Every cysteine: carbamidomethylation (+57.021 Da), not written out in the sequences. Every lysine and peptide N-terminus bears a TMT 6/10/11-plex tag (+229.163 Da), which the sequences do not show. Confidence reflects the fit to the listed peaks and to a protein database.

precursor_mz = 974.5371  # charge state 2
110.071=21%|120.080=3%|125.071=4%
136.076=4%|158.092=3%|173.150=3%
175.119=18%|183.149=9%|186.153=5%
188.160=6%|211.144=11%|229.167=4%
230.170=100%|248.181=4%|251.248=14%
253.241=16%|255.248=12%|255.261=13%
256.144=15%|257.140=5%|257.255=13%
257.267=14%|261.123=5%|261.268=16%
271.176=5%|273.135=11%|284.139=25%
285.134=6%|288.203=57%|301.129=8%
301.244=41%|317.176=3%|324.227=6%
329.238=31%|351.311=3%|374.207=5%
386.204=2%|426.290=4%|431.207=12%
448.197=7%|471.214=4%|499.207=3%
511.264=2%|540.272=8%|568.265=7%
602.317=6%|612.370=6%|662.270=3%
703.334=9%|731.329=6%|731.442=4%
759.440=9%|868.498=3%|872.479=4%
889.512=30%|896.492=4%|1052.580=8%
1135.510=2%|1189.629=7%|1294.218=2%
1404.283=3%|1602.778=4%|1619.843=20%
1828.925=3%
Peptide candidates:
#1 VPWFHYPIIYDIR [almost certain]
Modified residues: only the fixed ones
Elemental formula: C95[13C]4H139N20[15N]O20
Calculated mass: 1947.0610 Da
Backbone bonds with an ion: 8 of 12
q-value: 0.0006
Source protein: Prohibitin (MGAL_10B003470, A0A8B6BJW5)
Residues: 72-84
Taxon: Mytilus galloprovincialis
Precursor neutral mass: 1947.060 Da
Fragment annotation: 175.119 (y(1)+); 288.203 (y(2)+); 889.512 (y(7)+); 1052.580 (y(8)+); 1189.629 (y(9)+); 1619.843 (y(12)+); 329.238 (b(1)+); 426.290 (b(2)+); 612.370 (b(3)+); 759.440 (b(4)+); 896.492 (b(5)+); 158.092 (y(1)-NH3+); 271.176 (y(2)-NH3+); 386.204 (y(3)-NH3+); 872.479 (y(7)-NH3+); 301.244 (a(1)+); 731.442 (a(4)+); 868.498 (a(5)+); 324.227 (int(PII)); 374.207 (int(YPI)); 431.207 (int(PWF)); 448.197 (int(FHY)); 471.214 (int(WFH)); 511.264 (int(HYPI)); 568.265 (int(PWFH)); 602.317 (int(PIIYD)); 731.329 (int(PWFHY)); 110.071 (imm. H); 120.080 (imm. F); 136.076 (imm. Y); 230.170 (cleaved tag)

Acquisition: The sample originates from Mytilus galloprovincialis. The sample: material: oocytes; multiplexed conditions: seawater control, DMSO 1.5 M, ethylene glycol 1.5 M, each cryoprotectant with flash freezing or monitored slow freezing; fraction: 8. Peptides were produced with trypsin as the protease. MS/MS acquired on LTQ Orbitrap Elite.